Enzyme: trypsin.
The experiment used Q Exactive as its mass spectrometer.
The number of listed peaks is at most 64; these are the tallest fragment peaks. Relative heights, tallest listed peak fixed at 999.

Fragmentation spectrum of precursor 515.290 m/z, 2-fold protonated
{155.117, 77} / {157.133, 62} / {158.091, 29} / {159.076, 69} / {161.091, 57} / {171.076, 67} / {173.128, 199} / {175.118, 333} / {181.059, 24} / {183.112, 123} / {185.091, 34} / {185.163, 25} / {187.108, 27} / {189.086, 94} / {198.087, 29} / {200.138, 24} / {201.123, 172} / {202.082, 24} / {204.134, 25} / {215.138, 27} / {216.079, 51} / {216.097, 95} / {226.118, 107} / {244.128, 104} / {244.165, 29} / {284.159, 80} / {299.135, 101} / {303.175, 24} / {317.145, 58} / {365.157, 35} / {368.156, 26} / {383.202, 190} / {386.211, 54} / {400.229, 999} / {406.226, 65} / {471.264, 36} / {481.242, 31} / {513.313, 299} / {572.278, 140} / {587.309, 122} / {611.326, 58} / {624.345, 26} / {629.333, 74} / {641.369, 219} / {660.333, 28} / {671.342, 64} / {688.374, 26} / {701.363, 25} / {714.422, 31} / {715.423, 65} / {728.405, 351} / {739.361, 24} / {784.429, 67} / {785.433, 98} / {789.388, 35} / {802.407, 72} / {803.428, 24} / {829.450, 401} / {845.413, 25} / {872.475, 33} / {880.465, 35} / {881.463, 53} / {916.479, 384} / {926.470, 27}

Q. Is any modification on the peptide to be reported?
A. No modification to report.

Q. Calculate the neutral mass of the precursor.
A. It is 1028.565 Da, since (m/z − 1.00728) × 2 gives that value.

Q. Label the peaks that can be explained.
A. 175.118 -> y1 | 303.175 -> y2 | 400.229 -> y3 | 513.313 -> y4 | 641.369 -> y5 | 728.405 -> y6 | 829.450 -> y7 | 916.479 -> y8 | 201.123 -> b2 | 158.091 -> y1-NH3 | 383.202 -> y3-NH3 | 624.345 -> y5-NH3 | 406.226 -> y7-H2O++ | 183.112 -> b2-H2O | 284.159 -> b3-H2O | 173.128 -> a2 | 161.091 -> ST-CO internal | 171.076 -> ST-H2O internal | 189.086 -> ST internal | 198.087 -> SQ-H2O internal | 216.097 -> SQ internal | 226.118 -> PQ internal | 299.135 -> TSQ-H2O internal | 317.145 -> TSQ internal

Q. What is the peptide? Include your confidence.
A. LSTSQIPQR [near certain, 99%]